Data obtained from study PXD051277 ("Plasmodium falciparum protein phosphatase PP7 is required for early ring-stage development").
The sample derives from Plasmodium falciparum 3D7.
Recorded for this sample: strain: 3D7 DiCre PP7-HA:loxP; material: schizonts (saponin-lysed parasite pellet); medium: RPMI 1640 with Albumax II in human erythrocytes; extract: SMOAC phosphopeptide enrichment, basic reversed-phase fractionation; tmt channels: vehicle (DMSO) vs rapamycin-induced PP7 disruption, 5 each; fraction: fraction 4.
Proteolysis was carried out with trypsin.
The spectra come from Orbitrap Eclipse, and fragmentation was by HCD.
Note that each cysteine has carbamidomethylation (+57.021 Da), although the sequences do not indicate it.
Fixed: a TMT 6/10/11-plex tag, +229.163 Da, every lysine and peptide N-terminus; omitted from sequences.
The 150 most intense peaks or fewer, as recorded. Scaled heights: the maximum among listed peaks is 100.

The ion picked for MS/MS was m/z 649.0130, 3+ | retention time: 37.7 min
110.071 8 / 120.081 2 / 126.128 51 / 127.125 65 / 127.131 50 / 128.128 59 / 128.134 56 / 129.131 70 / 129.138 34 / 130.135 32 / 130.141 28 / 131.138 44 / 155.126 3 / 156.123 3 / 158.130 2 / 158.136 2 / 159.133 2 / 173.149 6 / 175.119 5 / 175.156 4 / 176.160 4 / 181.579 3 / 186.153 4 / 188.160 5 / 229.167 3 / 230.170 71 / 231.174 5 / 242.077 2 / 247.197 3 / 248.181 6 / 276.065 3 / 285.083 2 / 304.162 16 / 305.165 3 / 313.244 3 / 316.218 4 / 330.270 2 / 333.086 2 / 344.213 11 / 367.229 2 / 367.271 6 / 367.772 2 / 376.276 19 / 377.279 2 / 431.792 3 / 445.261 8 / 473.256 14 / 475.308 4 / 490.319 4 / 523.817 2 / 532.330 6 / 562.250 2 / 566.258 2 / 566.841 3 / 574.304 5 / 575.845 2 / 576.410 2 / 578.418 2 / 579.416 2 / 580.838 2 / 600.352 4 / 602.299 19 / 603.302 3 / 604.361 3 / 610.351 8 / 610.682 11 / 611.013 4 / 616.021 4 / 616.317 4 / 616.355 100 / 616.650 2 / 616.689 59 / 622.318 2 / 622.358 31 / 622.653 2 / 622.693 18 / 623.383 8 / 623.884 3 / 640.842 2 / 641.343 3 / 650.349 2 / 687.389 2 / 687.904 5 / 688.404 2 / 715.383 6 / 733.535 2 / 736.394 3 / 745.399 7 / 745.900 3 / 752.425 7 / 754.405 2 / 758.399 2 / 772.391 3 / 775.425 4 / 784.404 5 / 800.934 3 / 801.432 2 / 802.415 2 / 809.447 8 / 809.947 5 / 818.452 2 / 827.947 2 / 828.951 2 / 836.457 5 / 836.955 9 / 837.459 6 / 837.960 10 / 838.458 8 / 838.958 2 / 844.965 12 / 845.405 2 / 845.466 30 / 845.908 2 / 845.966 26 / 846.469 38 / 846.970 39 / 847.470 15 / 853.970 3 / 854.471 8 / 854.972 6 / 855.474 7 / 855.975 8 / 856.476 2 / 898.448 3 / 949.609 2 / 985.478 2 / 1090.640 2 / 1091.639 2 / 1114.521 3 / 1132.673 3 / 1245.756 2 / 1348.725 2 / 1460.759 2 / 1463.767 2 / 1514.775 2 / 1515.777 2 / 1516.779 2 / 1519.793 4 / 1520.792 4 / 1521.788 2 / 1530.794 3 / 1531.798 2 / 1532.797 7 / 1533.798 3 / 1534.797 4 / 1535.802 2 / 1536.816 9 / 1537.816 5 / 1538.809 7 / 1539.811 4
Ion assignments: 376.276 is y1 +K | 733.535 is y2 +K | 367.271 is y2++ | 431.792 is y3++ +E | 949.609 is y4 +S | 475.308 is y4++ | 532.330 is y5++ +N | 344.213 is b1 +N | 473.256 is b2 +E | 602.299 is b3 +E | 715.383 is b4 +I | 523.817 is y5-NH3++ | 1132.673 is y6-H3PO4 | 566.841 is y6-H3PO4++ | 1245.756 is y7-H3PO4 | 623.383 is y7-H3PO4++ | 687.904 is y8-H3PO4++ | 752.425 is y9-H3PO4++ | 784.404 is b5-H3PO4 | 898.448 is b6-H3PO4 | 985.478 is b7-H3PO4 | 1114.521 is b8-H3PO4 | 736.394 is b9-H3PO4++ | 316.218 is a1 | 445.261 is a2 | 574.304 is a3 | 687.389 is a4 | 616.355 is precursor-H3PO4+++ | 230.170 is tag ion | 126.128 is reporter | 127.125 is reporter | 127.131 is reporter | 128.128 is reporter | 128.134 is reporter | 129.131 is reporter | 129.138 is reporter | 130.135 is reporter | 130.141 is reporter | 131.138 is reporter | 231.174 is tag ion M+1 | 367.772 is y2++ M+1 | 377.279 is y1 M+1 | 603.302 is b3 M+1 | 616.689 is precursor-H3PO4+++ M+1 | 623.884 is y7-H3PO4++ M+1 | 688.404 is y8-H3PO4++ M+1
Potential peptides:
  NEEIS(ph)NSEKK (confidence 0.99)
Modifications: phosphorylation on S5; Molecular formula: C71[13C]12H141N17[15N]3O30P; Monoisotopic mass: 1944.0174 Da; Source protein: WW domain-binding protein 11, putative (PF3D7_1428100, Q8ILI4); Residues: 113-122; Stretches of unproven order: none